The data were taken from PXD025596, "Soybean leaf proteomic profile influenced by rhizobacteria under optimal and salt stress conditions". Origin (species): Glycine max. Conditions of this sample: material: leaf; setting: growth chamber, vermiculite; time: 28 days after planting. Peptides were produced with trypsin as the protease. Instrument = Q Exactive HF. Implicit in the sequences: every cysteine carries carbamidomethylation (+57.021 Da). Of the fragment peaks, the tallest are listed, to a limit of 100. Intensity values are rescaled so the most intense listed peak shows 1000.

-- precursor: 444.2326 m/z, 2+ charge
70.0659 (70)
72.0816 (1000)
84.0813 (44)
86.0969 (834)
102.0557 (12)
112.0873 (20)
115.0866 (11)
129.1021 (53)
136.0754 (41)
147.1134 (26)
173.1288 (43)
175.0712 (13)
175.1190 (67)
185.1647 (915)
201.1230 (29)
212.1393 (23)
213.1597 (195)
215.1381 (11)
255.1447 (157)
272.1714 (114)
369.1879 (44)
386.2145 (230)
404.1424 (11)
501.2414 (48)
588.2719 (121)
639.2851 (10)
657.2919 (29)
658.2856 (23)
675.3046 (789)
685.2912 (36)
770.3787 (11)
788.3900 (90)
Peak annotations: 175.1190 = y(1) | 272.1714 = y(2) | 386.2145 = y(3) | 501.2414 = y(4) | 588.2719 = y(5) | 675.3046 = y(6) | 788.3900 = y(7) | 213.1597 = b(2) | 255.1447 = y(2)-NH3 | 369.1879 = y(3)-NH3 | 657.2919 = y(6)-H2O | 658.2856 = y(6)-NH3 | 770.3787 = y(7)-H2O | 185.1647 = a(2) | 173.1288 = int(LS-CO) | 175.0712 = int(SS) | 201.1230 = int(LS) | 404.1424 = int(SSDN) | 70.0659 = Imm-P | 72.0816 = Imm-V | 86.0969 = Imm-L/I | 112.0873 = Imm-R-NH3
Call: VLSSDNPR, 99%
Theoretical neutral mass: 886.4508 Da
Explained intensity: 95%
Cleavages seen: 7 of 7
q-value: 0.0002
Measured neutral mass: 886.451 Da